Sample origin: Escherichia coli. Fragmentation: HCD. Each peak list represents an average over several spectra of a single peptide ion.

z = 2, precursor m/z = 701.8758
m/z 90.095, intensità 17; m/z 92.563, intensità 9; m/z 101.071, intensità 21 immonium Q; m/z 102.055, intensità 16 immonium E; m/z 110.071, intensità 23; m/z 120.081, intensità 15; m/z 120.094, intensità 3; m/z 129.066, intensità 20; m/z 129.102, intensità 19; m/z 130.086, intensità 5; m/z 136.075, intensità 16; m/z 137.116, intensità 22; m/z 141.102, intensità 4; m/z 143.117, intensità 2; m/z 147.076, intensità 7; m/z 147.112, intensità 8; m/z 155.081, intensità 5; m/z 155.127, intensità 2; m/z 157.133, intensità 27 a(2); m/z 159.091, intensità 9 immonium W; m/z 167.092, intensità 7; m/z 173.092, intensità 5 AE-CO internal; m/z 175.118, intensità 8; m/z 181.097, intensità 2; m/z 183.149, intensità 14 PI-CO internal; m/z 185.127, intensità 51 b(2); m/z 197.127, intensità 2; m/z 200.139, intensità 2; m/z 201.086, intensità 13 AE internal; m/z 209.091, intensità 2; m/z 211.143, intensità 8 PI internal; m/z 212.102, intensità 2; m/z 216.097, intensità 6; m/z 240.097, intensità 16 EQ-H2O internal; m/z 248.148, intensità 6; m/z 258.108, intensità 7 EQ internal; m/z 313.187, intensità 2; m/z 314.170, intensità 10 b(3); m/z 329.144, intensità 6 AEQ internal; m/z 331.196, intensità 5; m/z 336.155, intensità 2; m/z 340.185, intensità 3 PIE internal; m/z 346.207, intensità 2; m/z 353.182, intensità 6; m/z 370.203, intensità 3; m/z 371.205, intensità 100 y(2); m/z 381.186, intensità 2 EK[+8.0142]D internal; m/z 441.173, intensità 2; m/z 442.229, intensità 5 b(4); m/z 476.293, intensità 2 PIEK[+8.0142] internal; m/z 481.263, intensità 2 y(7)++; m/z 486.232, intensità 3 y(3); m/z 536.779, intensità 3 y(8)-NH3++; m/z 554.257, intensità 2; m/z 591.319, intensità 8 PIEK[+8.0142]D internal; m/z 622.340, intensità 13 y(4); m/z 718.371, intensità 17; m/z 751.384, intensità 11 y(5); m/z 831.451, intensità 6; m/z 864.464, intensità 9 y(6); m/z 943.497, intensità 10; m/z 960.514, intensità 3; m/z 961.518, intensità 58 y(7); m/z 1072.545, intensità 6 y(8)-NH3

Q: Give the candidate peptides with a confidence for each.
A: LAEQPIEK[+8.0142]DWR[+10.0083]
P(correct): 99%
Not ruled out: none